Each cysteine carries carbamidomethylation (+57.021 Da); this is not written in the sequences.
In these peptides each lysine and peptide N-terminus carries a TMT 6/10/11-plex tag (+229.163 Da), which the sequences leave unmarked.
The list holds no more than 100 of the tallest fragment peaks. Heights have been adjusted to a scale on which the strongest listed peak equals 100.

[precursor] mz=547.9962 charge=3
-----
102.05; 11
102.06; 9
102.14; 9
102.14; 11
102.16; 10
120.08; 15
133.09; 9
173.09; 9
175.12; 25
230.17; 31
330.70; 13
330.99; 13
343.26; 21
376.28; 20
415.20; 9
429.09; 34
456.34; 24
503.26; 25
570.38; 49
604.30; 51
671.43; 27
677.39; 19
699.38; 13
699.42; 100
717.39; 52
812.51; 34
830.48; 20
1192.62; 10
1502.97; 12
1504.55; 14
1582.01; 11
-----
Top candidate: IINELILTAQER
How sure: confident
PTMs: only the fixed ones
Chemical formula: C70[13C]4H129N18[15N]O22
Mass error: +0.2 ppm
Matched intensity: 70%
Backbone bonds with an ion: 9 of 11
Source protein: Far upstream element binding protein 3 (Fubp3, G3V829)
Protein positions: 316-327
Order not shown by the fragments: A9-E11
Labelled peaks: 175.12 = y1, 503.26 = y4, 604.30 = y5, 717.39 = y6, 830.48 = y7, 343.26 = b1, 456.34 = b2, 570.38 = b3, 699.42 = b4, 812.51 = b5, 415.20 = y3-NH3, 699.38 = y6-H2O, 671.43 = a4, 173.09 = TA internal, 102.05 = imm E, 230.17 = cleaved tag

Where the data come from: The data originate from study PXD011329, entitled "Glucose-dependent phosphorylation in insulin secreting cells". The sample was taken from Rattus norvegicus. Conditions of this sample: strain: INS-1E; material: cell lysate; medium: Krebs-Ringer bicarbonate HEPES buffer; multiplexed conditions: high glucose 16.7 mM and low glucose 2.5 mM at 5, 30 and 60 min. Digested with trypsin. What were the spectra measured on? LTQ Orbitrap Elite.